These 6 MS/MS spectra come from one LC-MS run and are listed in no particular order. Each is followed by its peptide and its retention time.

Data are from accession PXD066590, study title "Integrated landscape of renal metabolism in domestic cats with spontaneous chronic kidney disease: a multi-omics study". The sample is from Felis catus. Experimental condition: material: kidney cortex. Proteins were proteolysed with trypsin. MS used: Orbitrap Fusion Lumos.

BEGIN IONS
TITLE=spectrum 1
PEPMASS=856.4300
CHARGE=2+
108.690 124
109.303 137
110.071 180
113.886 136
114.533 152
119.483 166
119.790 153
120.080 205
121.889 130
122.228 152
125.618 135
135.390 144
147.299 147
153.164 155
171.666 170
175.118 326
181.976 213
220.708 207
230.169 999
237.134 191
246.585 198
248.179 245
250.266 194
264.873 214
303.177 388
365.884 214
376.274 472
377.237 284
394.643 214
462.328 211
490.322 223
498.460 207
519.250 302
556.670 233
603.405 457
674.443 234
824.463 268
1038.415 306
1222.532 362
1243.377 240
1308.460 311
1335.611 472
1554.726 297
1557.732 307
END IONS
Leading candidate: (tmt)-FLLAC(cam)ETESEQR (prob. 99%)
Annotated peaks:
120.080: immonium F
175.118: y1
230.169: intact tag
303.177: y2
377.237: b1
462.328: a2
490.322: b2
519.250: y4
603.405: b3
674.443: b4
1038.415: y8
1222.532: y10
1335.611: y11
Elution time: 95.3 minutes

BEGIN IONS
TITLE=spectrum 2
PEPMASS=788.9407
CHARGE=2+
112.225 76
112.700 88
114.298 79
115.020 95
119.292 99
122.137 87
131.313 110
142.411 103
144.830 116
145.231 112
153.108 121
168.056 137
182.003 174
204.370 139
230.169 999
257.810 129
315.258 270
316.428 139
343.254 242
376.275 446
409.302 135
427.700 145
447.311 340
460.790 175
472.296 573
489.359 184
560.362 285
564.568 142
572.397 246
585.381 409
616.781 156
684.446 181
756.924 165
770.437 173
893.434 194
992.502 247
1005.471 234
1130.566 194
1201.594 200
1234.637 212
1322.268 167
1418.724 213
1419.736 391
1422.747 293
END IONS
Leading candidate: (tmt)-IEIVGNC(cam)DAK(tmt) (prob. 99%)
Annotated peaks:
230.169: intact tag
315.258: a1
343.254: b1
376.275: y1
447.311: y2
472.296: b2
585.381: b3
684.446: b4
893.434: y6
992.502: y7
1130.566: b8
1234.637: y9
Elution time: 74.9 minutes

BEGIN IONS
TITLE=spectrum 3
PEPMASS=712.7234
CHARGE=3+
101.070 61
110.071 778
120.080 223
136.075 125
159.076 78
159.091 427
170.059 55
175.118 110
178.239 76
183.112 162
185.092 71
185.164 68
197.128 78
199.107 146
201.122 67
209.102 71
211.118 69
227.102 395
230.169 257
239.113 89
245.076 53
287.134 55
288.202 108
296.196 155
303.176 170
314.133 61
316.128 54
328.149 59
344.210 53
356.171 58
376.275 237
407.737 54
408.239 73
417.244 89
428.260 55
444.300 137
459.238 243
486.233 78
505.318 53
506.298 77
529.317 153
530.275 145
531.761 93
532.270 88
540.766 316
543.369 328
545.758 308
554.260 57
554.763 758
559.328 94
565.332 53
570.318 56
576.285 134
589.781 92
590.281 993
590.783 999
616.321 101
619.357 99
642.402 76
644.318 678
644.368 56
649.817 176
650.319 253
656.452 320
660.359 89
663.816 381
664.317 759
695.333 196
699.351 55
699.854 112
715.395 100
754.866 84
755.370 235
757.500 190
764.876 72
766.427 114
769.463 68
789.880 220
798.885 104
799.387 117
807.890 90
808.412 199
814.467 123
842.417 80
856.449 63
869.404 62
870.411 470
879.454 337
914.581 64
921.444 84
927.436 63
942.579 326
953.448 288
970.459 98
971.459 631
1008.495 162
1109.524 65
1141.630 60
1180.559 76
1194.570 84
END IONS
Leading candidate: (tmt)-TLVLTGQWEALYDEIR (prob. 99%)
Annotated peaks:
101.070: immonium Q
136.075: immonium Y
159.091: immonium W
175.118: y1
230.169: intact tag
288.202: y2
417.244: y3
444.300: b2
532.270: y4
543.369: b3
656.452: b4
695.333: y5
757.500: b5
808.412: y6
879.454: y7
914.581: a7
942.579: b7
1008.495: y8
1194.570: y9
Elution time: 154.8 minutes

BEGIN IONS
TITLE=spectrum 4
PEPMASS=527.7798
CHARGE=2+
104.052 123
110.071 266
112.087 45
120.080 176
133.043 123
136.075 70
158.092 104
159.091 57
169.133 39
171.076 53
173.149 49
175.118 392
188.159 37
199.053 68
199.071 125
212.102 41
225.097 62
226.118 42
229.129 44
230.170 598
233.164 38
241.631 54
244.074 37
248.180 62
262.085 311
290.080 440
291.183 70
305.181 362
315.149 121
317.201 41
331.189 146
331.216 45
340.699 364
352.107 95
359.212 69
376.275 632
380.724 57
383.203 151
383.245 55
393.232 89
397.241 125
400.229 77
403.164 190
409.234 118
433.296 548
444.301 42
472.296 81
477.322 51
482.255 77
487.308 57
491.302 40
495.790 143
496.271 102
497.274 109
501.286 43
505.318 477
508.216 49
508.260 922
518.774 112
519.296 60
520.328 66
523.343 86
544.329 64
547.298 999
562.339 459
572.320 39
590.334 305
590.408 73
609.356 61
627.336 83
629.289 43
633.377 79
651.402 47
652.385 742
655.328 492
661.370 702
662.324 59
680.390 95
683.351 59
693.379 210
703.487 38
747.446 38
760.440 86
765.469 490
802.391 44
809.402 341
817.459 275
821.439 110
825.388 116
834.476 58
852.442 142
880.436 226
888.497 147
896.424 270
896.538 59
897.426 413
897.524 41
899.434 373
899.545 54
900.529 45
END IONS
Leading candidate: (tmt)-YDFPGAR (prob. 95%)
Annotated peaks:
112.087: immonium R-NH3
120.080: immonium F
136.075: immonium Y
158.092: y1-NH3
175.118: y1
226.118: PGA internal
229.129: y2-NH3
230.170: intact tag
383.203: y4-NH3
393.232: b1
400.229: y4
508.260: b2
518.774: precursor-H2O++
547.298: y5
627.336: a3
655.328: b3
662.324: y6
809.402: b5
852.442: a6
880.436: b6
Elution time: 47.0 minutes

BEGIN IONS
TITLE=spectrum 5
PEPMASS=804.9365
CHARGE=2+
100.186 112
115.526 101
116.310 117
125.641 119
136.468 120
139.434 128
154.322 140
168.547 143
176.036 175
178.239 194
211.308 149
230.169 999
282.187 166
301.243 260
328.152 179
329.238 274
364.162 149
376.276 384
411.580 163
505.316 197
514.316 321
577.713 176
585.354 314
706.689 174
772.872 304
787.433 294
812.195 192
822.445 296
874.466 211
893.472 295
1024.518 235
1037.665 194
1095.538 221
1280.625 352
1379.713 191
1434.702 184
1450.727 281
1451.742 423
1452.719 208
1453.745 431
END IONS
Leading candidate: (tmt)-VGQAMASTEEK(tmt) (prob. 99%)
Annotated peaks:
230.169: intact tag
301.243: a1
329.238: b1
376.276: y1
505.316: y2
514.316: b3
585.354: b4
787.433: b6
822.445: y5
874.466: b7
893.472: y6
1024.518: y7
1095.538: y8
1280.625: y10
Elution time: 39.7 minutes

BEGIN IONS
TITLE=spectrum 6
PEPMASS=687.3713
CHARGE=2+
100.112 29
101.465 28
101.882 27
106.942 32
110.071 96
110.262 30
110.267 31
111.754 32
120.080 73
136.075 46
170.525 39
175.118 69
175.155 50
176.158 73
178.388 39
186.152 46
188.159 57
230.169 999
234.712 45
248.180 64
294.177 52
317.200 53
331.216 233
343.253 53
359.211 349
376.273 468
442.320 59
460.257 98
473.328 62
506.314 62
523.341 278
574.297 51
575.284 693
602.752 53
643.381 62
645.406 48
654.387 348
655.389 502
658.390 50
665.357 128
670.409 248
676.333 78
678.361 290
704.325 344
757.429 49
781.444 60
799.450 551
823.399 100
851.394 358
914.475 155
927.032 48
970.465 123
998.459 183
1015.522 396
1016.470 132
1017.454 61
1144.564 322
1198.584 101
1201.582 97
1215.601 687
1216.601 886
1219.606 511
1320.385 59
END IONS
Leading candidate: (tmt)-ETDEFFK(tmt) (prob. 99%)
Annotated peaks:
120.080: immonium F
230.169: intact tag
331.216: a1
359.211: b1
376.273: y1
460.257: b2
506.314: y2-NH3
523.341: y2
575.284: b3
670.409: y3
676.333: a4
678.361: precursor-H2O++
704.325: b4
781.444: y4-H2O
799.450: y4
823.399: a5
851.394: b5
914.475: y5
970.465: a6
998.459: b6
1015.522: y6
Elution time: 84.5 minutes